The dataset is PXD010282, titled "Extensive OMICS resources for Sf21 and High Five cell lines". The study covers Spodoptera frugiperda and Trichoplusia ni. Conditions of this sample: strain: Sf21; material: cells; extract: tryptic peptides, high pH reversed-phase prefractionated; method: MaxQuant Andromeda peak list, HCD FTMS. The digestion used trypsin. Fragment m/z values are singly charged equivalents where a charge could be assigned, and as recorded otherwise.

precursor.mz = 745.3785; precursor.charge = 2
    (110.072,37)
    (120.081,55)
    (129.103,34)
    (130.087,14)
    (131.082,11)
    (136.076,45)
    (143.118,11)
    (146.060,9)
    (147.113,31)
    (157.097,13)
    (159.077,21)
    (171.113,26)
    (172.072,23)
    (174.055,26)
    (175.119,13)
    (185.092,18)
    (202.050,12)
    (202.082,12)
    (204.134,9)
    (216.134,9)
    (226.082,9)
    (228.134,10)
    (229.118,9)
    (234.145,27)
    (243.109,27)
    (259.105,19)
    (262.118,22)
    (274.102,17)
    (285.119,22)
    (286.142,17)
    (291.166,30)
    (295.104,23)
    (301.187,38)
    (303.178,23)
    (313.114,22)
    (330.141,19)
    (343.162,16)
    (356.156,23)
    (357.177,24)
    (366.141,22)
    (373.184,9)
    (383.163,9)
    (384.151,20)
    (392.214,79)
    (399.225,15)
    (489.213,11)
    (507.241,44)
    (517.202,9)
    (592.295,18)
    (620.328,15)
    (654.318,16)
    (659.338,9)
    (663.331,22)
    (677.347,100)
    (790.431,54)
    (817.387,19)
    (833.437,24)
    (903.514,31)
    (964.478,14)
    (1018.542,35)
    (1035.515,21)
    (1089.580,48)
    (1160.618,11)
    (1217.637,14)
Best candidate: ASNGAADLLGLDTGSK (0.99)
Mods: none | Elemental formula: C61H104N18O25 | Matched intensity: 57% | Neutral mass: 1488.742 Da | Stretches of unproven order: A1-S2
What each peak is:
y1-H2O 129.10
y1-NH3 130.09
a2 131.08
internal LG-CO 143.12
y1 147.11
b2 159.08
internal LG 171.11
internal NG 172.07
internal SN 202.08
y2-H2O 216.13
internal DL 229.12
y2 234.15
internal NGA 243.11
internal SNG 259.11
internal DTG 274.10
internal GLD 286.14
y3 291.17
b4-NH3 313.11
b4 330.14
b5-NH3 384.15
y4 392.21
internal DLLG 399.23
y5 507.24
y6 620.33
y7-H2O 659.34
y7 677.35
y8 790.43
y9 903.51
y10 1018.54
y11 1089.58
y12 1160.62
y13 1217.64